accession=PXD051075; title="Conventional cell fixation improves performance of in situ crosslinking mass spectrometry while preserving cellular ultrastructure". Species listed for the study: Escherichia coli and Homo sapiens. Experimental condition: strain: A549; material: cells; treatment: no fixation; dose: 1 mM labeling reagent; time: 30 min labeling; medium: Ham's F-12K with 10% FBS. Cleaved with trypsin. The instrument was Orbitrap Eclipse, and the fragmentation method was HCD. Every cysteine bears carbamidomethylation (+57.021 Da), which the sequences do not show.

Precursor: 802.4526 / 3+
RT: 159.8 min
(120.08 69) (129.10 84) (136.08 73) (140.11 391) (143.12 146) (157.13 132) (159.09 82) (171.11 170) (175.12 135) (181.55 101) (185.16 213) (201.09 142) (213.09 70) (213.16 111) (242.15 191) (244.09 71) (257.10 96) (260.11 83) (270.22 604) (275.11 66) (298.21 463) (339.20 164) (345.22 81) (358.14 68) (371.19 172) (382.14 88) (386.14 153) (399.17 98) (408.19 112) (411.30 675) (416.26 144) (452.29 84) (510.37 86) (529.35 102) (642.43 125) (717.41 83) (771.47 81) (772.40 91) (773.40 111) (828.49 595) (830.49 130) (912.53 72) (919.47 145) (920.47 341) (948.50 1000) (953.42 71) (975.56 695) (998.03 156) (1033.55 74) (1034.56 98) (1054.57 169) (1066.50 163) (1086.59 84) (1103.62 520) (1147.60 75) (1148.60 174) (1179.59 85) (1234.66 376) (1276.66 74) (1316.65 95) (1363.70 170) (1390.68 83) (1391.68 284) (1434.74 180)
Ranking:
* K[+56.0262]LLVPGK[+56.0262]IQHILCTGNLCTK	toss-up, 40%
Measured neutral mass: 2404.336 Da
Marked peaks: 129.10 -> y1-H2O, 157.13 -> a1, 270.22 -> a2, 298.21 -> b2, 339.20 -> internal PGK[+56.0262], 408.19 -> y3, 411.30 -> b3, 452.29 -> internal PGK[+56.0262]I, 510.37 -> b4, 717.41 -> internal PGK[+56.0262]IQH, 948.50 -> y16^2+, 953.42 -> y8, 998.03 -> y17^2+, 1054.57 -> y18^2+, 1066.50 -> y9, 1179.59 -> y10, 1316.65 -> y11